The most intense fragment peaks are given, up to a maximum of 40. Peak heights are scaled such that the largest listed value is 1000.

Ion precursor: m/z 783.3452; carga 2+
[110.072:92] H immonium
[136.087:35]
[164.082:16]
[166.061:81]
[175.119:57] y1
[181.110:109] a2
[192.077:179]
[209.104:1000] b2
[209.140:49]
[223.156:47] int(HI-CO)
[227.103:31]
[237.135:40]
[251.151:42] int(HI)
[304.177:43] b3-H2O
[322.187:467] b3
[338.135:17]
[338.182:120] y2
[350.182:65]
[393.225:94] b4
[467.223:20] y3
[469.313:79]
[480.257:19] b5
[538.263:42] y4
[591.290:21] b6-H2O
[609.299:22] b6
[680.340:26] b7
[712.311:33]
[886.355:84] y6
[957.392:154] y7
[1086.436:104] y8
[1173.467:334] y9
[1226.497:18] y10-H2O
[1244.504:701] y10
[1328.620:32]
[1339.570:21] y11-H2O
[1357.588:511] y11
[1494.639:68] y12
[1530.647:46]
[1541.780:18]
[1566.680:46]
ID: AHIASEAC[Carbamidomethyl]M[Carbamidomethyl]AEYR
Match probability: 0.90
Molecular formula: C64H100N20O22S2
Theoretical neutral mass: 1564.6762 Da
Cleavages seen: 11 of 12
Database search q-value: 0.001
Protein: Biotin carboxylase (SMACR_09567, A0A8S8ZG96)
Position in protein: 581-593
Observed mass: 1564.676 Da
Residues the ladder does not order: C8-M9

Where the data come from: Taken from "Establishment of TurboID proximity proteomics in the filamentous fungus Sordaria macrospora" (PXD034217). Sample origin: Sordaria macrospora. Sample details: material: mycelium; medium: Sordaria Westergaard's medium with 50 nM biotin and 40 mg/L arginine; time: 4 days growth; treatment: biotin boost 10 µM, 30 min; extract: biotin affinity purification (Strep-Tactin). Peptides were produced with trypsin as the protease. The experiment used Q Exactive HF as its mass spectrometer. Fragments with a clear isotope pattern were recalculated as singly charged ions.